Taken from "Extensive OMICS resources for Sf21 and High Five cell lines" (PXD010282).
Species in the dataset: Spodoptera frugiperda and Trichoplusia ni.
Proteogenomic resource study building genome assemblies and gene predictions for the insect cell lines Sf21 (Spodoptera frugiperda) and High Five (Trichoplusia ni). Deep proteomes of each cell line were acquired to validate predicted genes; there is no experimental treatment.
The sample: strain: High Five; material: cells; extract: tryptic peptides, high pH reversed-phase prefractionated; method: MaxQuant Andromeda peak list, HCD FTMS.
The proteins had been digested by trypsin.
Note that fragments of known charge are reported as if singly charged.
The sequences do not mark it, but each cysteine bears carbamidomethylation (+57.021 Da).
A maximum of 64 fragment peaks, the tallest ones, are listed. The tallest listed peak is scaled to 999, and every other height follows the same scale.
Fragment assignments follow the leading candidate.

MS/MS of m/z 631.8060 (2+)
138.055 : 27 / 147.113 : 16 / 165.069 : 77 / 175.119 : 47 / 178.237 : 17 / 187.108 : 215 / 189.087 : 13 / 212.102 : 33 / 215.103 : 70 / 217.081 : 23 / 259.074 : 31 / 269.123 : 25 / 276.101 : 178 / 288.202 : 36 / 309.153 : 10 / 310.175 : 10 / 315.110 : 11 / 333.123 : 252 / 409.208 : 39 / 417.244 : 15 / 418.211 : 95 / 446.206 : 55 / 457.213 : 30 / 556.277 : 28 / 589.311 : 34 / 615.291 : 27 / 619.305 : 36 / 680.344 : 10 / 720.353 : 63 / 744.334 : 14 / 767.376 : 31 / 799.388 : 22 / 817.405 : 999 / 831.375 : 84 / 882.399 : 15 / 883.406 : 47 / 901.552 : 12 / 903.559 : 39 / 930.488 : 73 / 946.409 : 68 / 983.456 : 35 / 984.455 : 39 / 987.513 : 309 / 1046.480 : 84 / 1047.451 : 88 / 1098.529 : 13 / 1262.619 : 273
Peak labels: y1 at 175.119, y2 at 288.202, y3 at 417.244, y5 at 619.305, y6 at 720.353, y7 at 817.405, y7 2+ at 409.208, y8 at 930.488, y9 at 987.513, b2 at 276.101, b3 at 333.123, b4 at 446.206, y7-H2O at 799.388, b2-CH4SO at 212.102, b2-NH3 at 259.074, b3-CH4SO at 269.123, b3-H2O at 315.110, a4 at 418.211, internal TS at 189.087
Proposed peptide: M[+15.9949]QGLPTSDEIR
Estimated confidence: very strong, 99%
Not ruled out: none
Theoretical neutral mass: 1261.5973 Da
Precursor error: +0.2 ppm
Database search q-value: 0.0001
From protein: NudC domain-containing protein 3 (LOC113492086, A0A7E5VA71)
Observed mass: 1261.597 Da
Order not fixed by the main ion series: M1-Q2, S7-D8